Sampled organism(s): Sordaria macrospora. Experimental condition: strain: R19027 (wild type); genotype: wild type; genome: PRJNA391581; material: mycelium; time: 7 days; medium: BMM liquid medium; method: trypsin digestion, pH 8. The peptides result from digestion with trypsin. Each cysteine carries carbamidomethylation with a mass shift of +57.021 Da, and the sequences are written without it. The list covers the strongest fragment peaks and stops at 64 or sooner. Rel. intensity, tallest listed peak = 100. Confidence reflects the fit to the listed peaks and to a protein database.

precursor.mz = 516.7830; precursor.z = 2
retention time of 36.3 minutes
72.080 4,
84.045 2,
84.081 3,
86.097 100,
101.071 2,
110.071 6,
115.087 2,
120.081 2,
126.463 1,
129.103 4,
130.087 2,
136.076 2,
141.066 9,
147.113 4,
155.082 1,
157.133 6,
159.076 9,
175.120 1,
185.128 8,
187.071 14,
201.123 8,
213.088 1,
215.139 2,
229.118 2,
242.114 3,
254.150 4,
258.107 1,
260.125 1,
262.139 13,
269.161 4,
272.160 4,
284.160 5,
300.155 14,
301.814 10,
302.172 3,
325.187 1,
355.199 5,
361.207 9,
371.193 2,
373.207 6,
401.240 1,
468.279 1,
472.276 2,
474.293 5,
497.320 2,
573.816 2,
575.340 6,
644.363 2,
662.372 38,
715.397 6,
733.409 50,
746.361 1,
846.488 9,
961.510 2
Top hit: ADIASTLVDK
Reliability: 0.99
Calculated monoisotopic mass: 1031.5499 Da
Precursor error: +1.5 ppm
Bonds covered: 8 of 9
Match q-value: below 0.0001
From protein: EDC4-like protein pdc1 beta-propeller domain-containing protein (SMACR_04128, A0A8S8ZG54)
Position in protein: 1331-1340
Taxon: Sordaria macrospora
Measured neutral mass: 1031.551 Da
Order taken from the database: A1-D2
Fragment annotation:
immonium V 72.080
immonium K-NH3 84.081
immonium L/I 86.097
y1-H2O 129.103
y1-NH3 130.087
y1 147.113
internal IA-CO 157.133
a2 159.076
internal IA 185.128
b2 187.071
internal DI-CO 201.123
internal TL 215.139
internal DI 229.118
internal AST-H2O 242.114
internal AST 260.125
y2 262.139
a3 272.160
internal STL-H2O 284.160
b3 300.155
internal STL 302.172
y3 361.207
b4 371.193
internal IAST 373.207
internal STLV 401.240
y4 474.293
y5 575.340
y6-H2O 644.363
y6 662.372
y7-H2O 715.397
y7 733.409
y8 846.488